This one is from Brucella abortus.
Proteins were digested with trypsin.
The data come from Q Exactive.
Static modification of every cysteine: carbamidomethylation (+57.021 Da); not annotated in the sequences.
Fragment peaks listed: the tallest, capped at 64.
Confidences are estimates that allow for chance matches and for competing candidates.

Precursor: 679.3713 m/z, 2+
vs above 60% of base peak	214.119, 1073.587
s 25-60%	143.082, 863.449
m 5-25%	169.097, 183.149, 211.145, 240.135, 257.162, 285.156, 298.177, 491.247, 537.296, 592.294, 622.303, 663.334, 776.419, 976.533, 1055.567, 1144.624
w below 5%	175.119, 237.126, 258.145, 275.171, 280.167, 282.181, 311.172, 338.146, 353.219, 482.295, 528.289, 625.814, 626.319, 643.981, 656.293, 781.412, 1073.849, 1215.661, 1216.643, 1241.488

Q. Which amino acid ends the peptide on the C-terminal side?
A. Residue: lysine (K).

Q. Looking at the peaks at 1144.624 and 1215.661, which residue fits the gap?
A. Here the gap is 71.037, a match for alanine (A) with its residue mass of 71.037.

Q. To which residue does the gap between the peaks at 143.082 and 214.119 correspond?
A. Between the peaks lies a gap of 71.037, matching alanine (A), for which the residue mass is 71.037.

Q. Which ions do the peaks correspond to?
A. 1073.59: y10 | 214.12: b3 | 863.45: y8 | 143.08: b2 | 663.33: y6 | 169.10: AP internal | 257.16: y2-18 | 183.15: PL-28 internal | 976.53: y9 | 537.30: y10^2+ | 592.29: y5 | 211.15: PL internal | 285.16: b4 | 776.42: y7 | 1055.57: y10-18 | 240.14: AAP internal | 491.25: y4 | 298.18: PLS internal | 1144.62: y11 | 1215.66: y12 | 275.17: y2 | 528.29: y10-18^2+ | 482.30: PLSIA internal | 353.22: AAPL internal | 280.17: PLS-18 internal | 258.15: y2-17 | 282.18: APL internal | 311.17: AAAP internal

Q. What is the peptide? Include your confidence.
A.
1) AAAAPLSIATSEQK | high, 99%

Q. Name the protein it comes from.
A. Gamma-glutamyl phosphate reductase (proA, Q57B47), residues 18 to 31.